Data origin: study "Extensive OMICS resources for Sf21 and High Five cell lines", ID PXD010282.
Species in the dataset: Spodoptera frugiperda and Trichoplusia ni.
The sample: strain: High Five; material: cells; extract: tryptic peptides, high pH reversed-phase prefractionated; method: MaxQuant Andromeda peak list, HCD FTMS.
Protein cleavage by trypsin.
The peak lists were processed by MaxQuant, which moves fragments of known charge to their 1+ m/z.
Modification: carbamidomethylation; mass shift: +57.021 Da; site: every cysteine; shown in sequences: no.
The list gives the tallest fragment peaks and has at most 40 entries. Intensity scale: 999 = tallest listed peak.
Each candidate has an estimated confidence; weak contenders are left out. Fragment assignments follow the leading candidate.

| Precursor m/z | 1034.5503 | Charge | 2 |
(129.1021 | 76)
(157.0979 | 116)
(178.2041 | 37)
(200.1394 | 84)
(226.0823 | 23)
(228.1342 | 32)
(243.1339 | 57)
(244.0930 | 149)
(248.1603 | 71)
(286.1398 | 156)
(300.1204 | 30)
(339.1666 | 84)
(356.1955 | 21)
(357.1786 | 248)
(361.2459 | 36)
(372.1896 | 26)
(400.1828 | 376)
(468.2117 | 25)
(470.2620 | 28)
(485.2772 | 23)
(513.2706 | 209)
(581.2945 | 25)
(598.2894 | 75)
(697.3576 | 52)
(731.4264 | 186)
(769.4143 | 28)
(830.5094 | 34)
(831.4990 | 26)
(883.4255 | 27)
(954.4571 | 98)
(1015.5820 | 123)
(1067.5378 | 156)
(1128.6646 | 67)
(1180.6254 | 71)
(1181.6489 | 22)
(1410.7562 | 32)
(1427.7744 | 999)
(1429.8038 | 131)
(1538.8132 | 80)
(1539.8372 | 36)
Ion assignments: y2 +TK 248.1603, y3 +I 361.2459, y7 731.4264, y8 +V 830.5094, y10 +GQ 1015.5820, y11 +L 1128.6646, y14 +PSD 1427.7744, b1 +(carb)-L 157.0979, b2 +E 286.1398, b3 +N 400.1828, b4 +L 513.2706, y14-NH3 1410.7562, y15-NH3 1538.8132, y15-H2O++ 769.4143, a1 129.1021, a3 372.1896, NL-CO internal 200.1394, EN-H2O internal 226.0823, NL internal 228.1342, EN internal 244.0930, PSD internal 300.1204, ENL-H2O internal 339.1666, NLQ internal 356.1955, ENL internal 357.1786
Proposed peptide: (carb)-LENLQPSDLGQVGEAIITK
Confidence in the match: 90%
Mods: carbamylation on the N-terminus | Molecular formula: C89H150N24O32 | Intensity explained: 79% | Backbone bonds with an ion: 11 of 18 | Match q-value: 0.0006 | Order taken from the database: P6-D8, G10-Q11, G13-I16, T18-K19